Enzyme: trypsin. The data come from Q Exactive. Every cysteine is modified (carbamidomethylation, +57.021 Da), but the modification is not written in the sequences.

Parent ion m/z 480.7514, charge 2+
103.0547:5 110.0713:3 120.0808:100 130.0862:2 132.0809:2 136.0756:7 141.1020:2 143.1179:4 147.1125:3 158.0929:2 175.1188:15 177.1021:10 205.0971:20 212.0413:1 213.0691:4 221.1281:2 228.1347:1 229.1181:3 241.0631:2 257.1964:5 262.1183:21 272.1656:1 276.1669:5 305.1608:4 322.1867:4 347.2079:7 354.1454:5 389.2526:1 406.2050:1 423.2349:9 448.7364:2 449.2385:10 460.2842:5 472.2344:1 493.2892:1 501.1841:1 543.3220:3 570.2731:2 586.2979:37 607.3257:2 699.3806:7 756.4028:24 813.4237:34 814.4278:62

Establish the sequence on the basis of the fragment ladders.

The neutral mass of the precursor (m/z 480.7514, 2+) is 959.488 Da.

The y ions, taken from the C-terminus, build up from water plus a proton (19.018):
y1 175.1188: +156.1010 = R
y2 322.1867: +147.0679 = F
y3 423.2349: +101.0482 = T
y4 586.2979: +163.0630 = Y
y5 699.3806: +113.0827 = L/I
y6 756.4028: +57.0222 = G
y7 813.4237: +57.0209 = G
Final y -> MH+: 147.07 = F

The b ladder begins at 1.007 (a proton) and is read from the N-terminus:
b2 205.0971: +204.0898 = a gap, perhaps F + G
b3 262.1183: +57.0212 = G

Sequence matched: FGGLYTFR (theoretical mass 959.487 Da). The mass differences alone cannot distinguish L from I.

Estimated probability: 0.99
What each peak is: 120.08 = imm(F) | 136.08 = imm(Y) | 158.09 = y1-NH3+ | 175.12 = y1+ | 177.10 = a2+ | 205.10 = b2+ | 228.13 = int(GGL) | 262.12 = b3+ | 305.16 = y2-NH3+ | 322.19 = y2+ | 406.21 = y3-NH3+ | 423.23 = y3+ | 472.23 = precursor-NH3++ | 586.30 = y4+ | 699.38 = y5+ | 756.40 = y6+ | 813.42 = y7+